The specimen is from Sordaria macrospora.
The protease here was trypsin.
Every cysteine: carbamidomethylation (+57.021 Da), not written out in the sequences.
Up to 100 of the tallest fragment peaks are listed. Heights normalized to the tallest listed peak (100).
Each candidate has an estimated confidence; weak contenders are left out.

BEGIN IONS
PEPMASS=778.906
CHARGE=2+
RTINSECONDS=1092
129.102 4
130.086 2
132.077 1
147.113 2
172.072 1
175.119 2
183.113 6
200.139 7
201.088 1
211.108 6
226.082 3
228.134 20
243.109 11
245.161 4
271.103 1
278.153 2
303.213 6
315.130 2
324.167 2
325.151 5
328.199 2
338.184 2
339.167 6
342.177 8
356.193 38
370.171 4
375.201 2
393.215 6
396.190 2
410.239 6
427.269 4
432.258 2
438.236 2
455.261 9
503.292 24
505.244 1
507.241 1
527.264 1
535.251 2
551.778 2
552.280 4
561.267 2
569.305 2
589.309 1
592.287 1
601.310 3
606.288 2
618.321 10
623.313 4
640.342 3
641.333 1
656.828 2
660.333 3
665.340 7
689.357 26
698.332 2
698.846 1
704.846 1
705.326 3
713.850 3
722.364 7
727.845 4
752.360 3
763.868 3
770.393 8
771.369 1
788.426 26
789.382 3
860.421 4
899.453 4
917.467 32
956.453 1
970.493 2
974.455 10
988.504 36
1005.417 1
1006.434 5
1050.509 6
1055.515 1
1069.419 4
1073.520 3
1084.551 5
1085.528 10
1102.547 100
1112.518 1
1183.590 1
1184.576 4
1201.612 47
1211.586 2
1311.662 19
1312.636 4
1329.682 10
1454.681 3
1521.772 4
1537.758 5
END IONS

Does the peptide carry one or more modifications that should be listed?
No, there is none to report.

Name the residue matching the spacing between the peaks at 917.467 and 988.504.
With a residue mass of 71.037, alanine (A) matches the gap of 71.037.

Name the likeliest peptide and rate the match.
LNQVNAEVADAERK (99%)

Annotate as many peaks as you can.
  1102.547 y(10)
  1201.612 y(11)
  356.193 b(3)
  988.504 y(9)
  917.467 y(8)
  788.426 y(7)
  689.357 y(6)
  503.292 y(4)
  228.134 b(2)
  1311.662 y(12)-H2O
  243.109 internal-NQ
  1085.528 y(10)-NH3
  1329.682 y(12)
  618.321 y(5)
  455.261 b(4)
  342.177 internal-NQV
  770.393 prec-NH3++
  200.139 a(2)
  722.364 y(13)++
  665.340 y(12)++
  303.213 y(2)
  339.167 b(3)-NH3
  211.108 b(2)-NH3
  1312.636 y(12)-NH3
  129.102 y(1)-H2O
  623.313 b(6)-NH3
  899.453 y(8)-H2O
  552.280 b(5)-NH3
  427.269 a(4)
  752.360 b(7)-NH3
  601.310 y(11)++
  713.850 y(13)-NH3++
  640.342 b(6)
  147.113 y(1)
  438.236 b(4)-NH3
  551.778 y(10)++
  328.199 a(3)
  315.130 internal-NAE
  130.086 y(1)-NH3
  569.305 b(5)
  970.493 y(9)-H2O
  338.184 b(3)-H2O
  656.828 y(12)-NH3++
  432.258 y(3)
  201.088 internal-AE